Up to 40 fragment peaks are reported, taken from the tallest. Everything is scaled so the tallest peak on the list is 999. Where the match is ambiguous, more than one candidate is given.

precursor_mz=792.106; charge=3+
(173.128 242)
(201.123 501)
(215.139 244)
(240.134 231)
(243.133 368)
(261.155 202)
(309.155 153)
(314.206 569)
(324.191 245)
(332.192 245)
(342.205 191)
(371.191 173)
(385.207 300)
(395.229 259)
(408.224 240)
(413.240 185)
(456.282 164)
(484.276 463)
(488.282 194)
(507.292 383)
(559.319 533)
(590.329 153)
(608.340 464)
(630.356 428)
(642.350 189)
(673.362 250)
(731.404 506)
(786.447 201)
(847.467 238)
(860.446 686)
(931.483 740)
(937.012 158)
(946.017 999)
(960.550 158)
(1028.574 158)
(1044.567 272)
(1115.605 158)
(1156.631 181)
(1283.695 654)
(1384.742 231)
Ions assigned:
488.282: y4
559.319: y5
630.356: y6
731.404: y7
860.446: y8
931.483: y9
1044.567: y10
1115.605: y11
1283.695: y13
642.350: y13^2+
1384.742: y14
946.017: y19^2+
243.133: b2
342.205: b3
413.240: b4
484.276: b5
937.012: y19-H2O^2+
324.191: b3-H2O
395.229: b4-H2O
215.139: a2
314.206: a3
456.282: a5
173.128: int VT-CO
201.123: int VT
240.134: int AAP
309.155: int PPN
385.207: int ALAE
408.224: int PPNV
507.292: int PPNVV
608.340: int PPNVVT
Peptide call: ELVAAPPNVVTPAALAETAAELAR (confidence 0.99)
PTMs: none
Chemical formula: C105H176N28O34
Theoretical neutral mass: 2373.2904 Da
Backbone bonds with an ion: 14 of 23
Observed mass: 2373.296 Da
Stretches of unproven order: E1-L2, P6-V10, P12-A13, E21-R24

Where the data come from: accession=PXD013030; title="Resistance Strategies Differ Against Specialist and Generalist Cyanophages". The proteins underwent trypsin digestion. Acquisition: HCD on Q Exactive.